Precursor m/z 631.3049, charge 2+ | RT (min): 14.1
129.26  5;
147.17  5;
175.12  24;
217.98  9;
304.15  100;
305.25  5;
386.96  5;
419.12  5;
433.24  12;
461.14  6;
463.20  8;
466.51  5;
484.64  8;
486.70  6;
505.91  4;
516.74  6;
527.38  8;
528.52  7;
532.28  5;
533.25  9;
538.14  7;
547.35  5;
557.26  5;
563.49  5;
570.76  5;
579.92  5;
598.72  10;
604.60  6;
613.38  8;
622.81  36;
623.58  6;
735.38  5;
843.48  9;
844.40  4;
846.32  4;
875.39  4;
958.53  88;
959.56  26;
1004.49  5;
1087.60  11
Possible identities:
#1 RTEVEVEDER	99%
Calculated mass: 1260.5946 Da
Bond coverage: 5 of 9
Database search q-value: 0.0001
Precursor neutral mass: 1260.595 Da
Stretches of unproven order: R1-T2, V4-E7
Identified fragments:
129.26  5 (a1);
147.17  5 (n/a);
175.12  24 (y1);
217.98  9 (n/a);
304.15  100 (y2);
305.25  5 (n/a);
386.96  5 (n/a);
419.12  5 (y3);
433.24  12 (n/a);
461.14  6 (n/a);
463.20  8 (n/a);
466.51  5 (n/a);
484.64  8 (n/a);
486.70  6 (n/a);
505.91  4 (n/a);
516.74  6 (n/a);
527.38  8 (n/a);
528.52  7 (n/a);
532.28  5 (n/a);
533.25  9 (n/a);
538.14  7 (n/a);
547.35  5 (n/a);
557.26  5 (n/a);
563.49  5 (n/a);
570.76  5 (n/a);
579.92  5 (n/a);
598.72  10 (n/a);
604.60  6 (n/a);
613.38  8 (n/a);
622.81  36 (n/a);
623.58  6 (n/a);
735.38  5 (n/a);
843.48  9 (b7);
844.40  4 (b7 iso1);
846.32  4 (n/a);
875.39  4 (y7);
958.53  88 (b8);
959.56  26 (b8 iso1);
1004.49  5 (y8);
1087.60  11 (b9)

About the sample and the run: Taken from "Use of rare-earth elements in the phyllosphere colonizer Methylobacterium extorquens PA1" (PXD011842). This sample is of Methylorubrum extorquens PA1 origin. Recorded for this sample: strain: PA1; material: bacterial cells; setting: in planta (Arabidopsis thaliana phyllosphere). The digest was prepared with trypsin. Instrument: Orbitrap Fusion (fragmentation by HCD). Fragment tolerance: 0.5 m/z.